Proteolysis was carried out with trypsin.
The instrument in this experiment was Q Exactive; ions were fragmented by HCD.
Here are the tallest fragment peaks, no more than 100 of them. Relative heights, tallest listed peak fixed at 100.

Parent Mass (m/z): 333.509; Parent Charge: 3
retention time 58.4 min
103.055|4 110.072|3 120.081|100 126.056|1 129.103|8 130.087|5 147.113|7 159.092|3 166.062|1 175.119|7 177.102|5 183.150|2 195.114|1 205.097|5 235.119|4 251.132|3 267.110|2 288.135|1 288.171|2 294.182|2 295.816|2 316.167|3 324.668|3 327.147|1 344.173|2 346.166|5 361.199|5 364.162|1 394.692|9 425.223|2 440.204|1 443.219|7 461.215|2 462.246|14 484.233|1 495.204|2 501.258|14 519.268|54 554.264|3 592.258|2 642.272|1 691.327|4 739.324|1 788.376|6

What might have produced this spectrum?
- IPPHEMFK 99%

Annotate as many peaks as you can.
110.072 imm(H), 120.081 imm(F), 129.103 y1-H2O, 130.087 y1-NH3, 147.113 y1, 183.150 a2, 195.114 internal PP, 235.119 internal PH, 267.110 internal HE, 294.182 y2, 295.816 y7(3+), 344.173 b6-H2O(2+), 346.166 y5(2+), 364.162 internal PHE, 394.692 y6(2+), 425.223 y3, 443.219 y7(2+), 461.215 internal PPHE, 495.204 internal PHEM, 554.264 y4, 592.258 internal PPHEM, 642.272 internal PHEMF, 691.327 y5, 739.324 internal PPHEMF, 788.376 y6